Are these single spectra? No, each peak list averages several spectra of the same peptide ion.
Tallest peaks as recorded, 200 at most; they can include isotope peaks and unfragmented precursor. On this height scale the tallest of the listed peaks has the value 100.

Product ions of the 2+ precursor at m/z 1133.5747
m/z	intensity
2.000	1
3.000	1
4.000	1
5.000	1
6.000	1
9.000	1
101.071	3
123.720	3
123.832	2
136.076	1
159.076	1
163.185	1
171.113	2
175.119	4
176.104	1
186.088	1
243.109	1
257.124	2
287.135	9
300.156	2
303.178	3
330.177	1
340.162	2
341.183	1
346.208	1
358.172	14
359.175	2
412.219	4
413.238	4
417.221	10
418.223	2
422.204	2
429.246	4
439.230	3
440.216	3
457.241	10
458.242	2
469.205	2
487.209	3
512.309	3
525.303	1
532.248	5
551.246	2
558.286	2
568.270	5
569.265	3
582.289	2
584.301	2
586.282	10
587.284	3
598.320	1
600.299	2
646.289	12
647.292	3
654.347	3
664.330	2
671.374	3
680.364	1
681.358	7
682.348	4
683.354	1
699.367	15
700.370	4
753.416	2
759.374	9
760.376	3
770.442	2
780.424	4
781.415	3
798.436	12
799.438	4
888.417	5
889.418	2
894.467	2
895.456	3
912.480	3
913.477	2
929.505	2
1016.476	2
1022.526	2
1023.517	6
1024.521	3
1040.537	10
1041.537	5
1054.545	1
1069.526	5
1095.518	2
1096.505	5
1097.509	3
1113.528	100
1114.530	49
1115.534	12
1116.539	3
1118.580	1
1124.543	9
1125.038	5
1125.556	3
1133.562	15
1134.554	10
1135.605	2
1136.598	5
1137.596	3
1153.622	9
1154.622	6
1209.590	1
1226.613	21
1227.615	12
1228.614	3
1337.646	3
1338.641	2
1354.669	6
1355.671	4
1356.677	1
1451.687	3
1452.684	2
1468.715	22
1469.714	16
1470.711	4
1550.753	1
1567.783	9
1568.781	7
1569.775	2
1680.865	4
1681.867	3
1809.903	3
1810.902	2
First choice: TGQAVELVNQLPQELNDNQR (high)
Chemical formula: C94H156N30O35; Calculated mass: 2265.1349 Da; Intensity explained: 89%; Bonds covered: 18 of 19
Peak identities: 101.071 -> immonium Q, 159.076 -> b2, 171.113 -> AV internal, 175.119 -> y1, 186.088 -> GQ internal, 243.109 -> NQ internal, 257.124 -> GQA internal, 287.135 -> b3, 300.156 -> AVE internal, 303.178 -> y2, 330.177 -> a4, 340.162 -> b4-H2O, 358.172 -> b4, 359.175 -> b4 iso1, 413.238 -> AVEL internal, 417.221 -> y3, 418.223 -> y3 iso1, 429.246 -> a5, 439.230 -> b5-H2O, 440.216 -> b5-NH3, 457.241 -> b5, 458.242 -> b5 iso1, 532.248 -> y4, 558.286 -> a6, 568.270 -> b6-H2O, 569.265 -> b6-H2O iso1, 582.289 -> PQELN internal, 586.282 -> b6, 587.284 -> b6 iso1, 646.289 -> y5, 647.292 -> y5 iso1, 671.374 -> a7, 681.358 -> b7-H2O, 682.348 -> b7-NH3, 683.354 -> b7-NH3 iso1, 699.367 -> b7, 700.370 -> b7 iso1, 759.374 -> y6, 760.376 -> y6 iso1, 770.442 -> a8, 780.424 -> b8-H2O, 781.415 -> b8-NH3, 798.436 -> b8, 799.438 -> b8 iso1, 888.417 -> y7, 889.418 -> y7 iso1, 894.467 -> b9-H2O, 895.456 -> b9-NH3, 912.480 -> b9, 913.477 -> b9 iso1, 1016.476 -> y8, 1022.526 -> b10-H2O, 1023.517 -> b10-NH3, 1024.521 -> b10-NH3 iso1, 1040.537 -> b10, 1041.537 -> b10 iso1, 1054.545 -> y18++, 1095.518 -> y9-H2O, 1096.505 -> y9-NH3, 1097.509 -> y9-NH3 iso1, 1113.528 -> y9, 1114.530 -> y9 iso1, 1115.534 -> y9 iso2, 1116.539 -> y9 iso3, 1133.562 -> precursor++, 1135.605 -> b11-H2O, 1136.598 -> b11-NH3, 1137.596 -> b11-NH3 iso1, 1153.622 -> b11, 1154.622 -> b11 iso1, 1209.590 -> y10-NH3, 1226.613 -> y10, 1227.615 -> y10 iso1, 1228.614 -> y10 iso2, 1337.646 -> y11-NH3, 1338.641 -> y11-NH3 iso1, 1354.669 -> y11, 1355.671 -> y11 iso1, 1356.677 -> y11 iso2, 1451.687 -> y12-NH3, 1452.684 -> y12-NH3 iso1, 1468.715 -> y12, 1469.714 -> y12 iso1, 1470.711 -> y12 iso2, 1550.753 -> y13-NH3, 1567.783 -> y13, 1568.781 -> y13 iso1, 1569.775 -> y13 iso2, 1680.865 -> y14, 1681.867 -> y14 iso1, 1809.903 -> y15, 1810.902 -> y15 iso1

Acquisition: Organism(s): Escherichia coli. The spectra were recorded with HCD fragmentation.